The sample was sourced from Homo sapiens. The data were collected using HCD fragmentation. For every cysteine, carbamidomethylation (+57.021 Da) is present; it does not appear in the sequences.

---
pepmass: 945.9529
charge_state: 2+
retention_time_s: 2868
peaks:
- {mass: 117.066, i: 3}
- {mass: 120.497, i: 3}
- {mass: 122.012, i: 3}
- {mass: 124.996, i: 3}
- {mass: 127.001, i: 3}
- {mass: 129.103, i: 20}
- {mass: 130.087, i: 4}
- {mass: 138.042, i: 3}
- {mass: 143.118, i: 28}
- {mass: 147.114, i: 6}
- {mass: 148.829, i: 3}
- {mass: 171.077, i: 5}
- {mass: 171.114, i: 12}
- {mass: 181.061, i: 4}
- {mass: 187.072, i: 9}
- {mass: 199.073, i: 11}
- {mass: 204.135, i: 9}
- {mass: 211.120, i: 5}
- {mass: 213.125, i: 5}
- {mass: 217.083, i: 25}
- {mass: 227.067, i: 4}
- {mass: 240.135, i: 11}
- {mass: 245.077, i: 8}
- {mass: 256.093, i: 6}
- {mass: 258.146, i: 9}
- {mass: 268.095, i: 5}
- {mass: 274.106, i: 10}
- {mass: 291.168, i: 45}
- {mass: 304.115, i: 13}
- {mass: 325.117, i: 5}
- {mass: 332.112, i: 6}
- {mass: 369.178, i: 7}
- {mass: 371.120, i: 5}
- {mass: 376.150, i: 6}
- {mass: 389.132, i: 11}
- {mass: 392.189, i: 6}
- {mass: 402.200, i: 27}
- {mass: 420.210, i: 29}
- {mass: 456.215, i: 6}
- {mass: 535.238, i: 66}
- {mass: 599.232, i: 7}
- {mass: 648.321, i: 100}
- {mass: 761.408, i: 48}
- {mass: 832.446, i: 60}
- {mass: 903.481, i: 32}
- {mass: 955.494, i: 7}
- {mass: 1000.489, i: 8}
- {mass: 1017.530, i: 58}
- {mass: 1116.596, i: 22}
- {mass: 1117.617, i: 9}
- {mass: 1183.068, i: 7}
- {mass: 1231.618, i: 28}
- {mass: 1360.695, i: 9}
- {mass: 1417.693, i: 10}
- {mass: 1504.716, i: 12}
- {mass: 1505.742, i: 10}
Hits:
* GLSESGEDVNAAILDESGK | almost certain
Formula: C77H127N21O34
Calculated mass: 1889.8854 Da
Bonds covered: 16 of 18
Measured neutral mass: 1889.891 Da
Residues whose order the peaks leave open: G1-L2, G6-E7
Fragment assignments: 648.321 y(6) | 535.238 y(5) | 832.446 y(8) | 1017.530 y(10) | 761.408 y(7) | 291.168 y(3) | 903.481 y(9) | 420.210 y(4) | 143.118 a(2) | 1231.618 y(12) | 402.200 y(4)-H2O | 217.083 SE internal | 1116.596 y(11) | 129.103 y(1)-H2O | 304.115 SES internal | 1504.716 y(15) | 171.114 b(2) | 199.073 SE-H2O internal | 389.132 SGED internal | 240.135 b(3)-H2O | 1417.693 y(14) | 274.106 ESG internal | 258.146 b(3) | 204.135 y(2) | 187.072 GE internal | 1000.489 y(10)-NH3 | 245.077 ED internal | 369.178 b(4)-H2O | 147.114 y(1) | 256.093 ESG-H2O internal | 332.112 DES internal | 456.215 b(5)-H2O | 227.067 ED-H2O internal | 130.087 y(1)-NH3